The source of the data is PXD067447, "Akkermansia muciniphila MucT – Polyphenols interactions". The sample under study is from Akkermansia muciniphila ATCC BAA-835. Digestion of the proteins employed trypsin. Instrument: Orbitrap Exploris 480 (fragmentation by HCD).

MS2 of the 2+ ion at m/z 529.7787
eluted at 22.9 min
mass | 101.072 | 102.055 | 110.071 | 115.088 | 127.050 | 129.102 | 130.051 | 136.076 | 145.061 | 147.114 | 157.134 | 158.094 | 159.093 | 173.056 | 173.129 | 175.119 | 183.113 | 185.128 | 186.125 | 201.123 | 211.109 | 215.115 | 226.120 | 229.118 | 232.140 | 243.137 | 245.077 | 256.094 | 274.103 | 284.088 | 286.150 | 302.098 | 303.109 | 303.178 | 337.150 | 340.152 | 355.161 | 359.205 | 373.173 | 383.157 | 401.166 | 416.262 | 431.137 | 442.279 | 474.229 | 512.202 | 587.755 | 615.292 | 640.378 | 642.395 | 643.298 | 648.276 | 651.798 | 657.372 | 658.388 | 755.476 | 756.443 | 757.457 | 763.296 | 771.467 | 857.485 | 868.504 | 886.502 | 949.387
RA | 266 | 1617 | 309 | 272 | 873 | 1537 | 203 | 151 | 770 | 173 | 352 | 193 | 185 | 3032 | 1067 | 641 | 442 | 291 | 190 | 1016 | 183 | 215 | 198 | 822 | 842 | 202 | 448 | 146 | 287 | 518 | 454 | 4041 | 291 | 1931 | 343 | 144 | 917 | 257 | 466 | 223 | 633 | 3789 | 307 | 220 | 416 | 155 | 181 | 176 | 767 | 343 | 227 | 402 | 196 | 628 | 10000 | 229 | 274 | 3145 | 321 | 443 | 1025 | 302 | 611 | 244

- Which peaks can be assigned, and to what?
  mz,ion
175.119,y1+ +R
232.140,y2+ +G
303.178,y3+ +A
416.262,y4+ +I
658.388,y6+ +EI
757.457,y7+ +V
886.502,y8+ +E
173.056,b2+ +GD
302.098,b3+ +E
401.166,b4+ +V
643.298,b6+ +EI
158.094,y1-NH3+
215.115,y2-NH3+
286.150,y3-NH3+
640.378,y6-H2O+
284.088,b3-H2O+
383.157,b4-H2O+
512.202,b5-H2O+
145.061,a2+
274.103,a3+
373.173,a4+
157.134,internal-IA-CO
185.128,internal-IA
201.123,internal-EV-CO
211.109,internal-EV-H2O
229.118,internal-EV
245.077,internal-DE
102.055,imm. E

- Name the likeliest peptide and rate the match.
  GDEVEIIAGR 0.99

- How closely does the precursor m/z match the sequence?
  The calculated m/z comes out at 529.7775, for an error of +2.3 ppm.

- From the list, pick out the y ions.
  y1, y2, y3, y4, y6, y7 and y8.

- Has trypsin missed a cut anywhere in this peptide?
  There are none.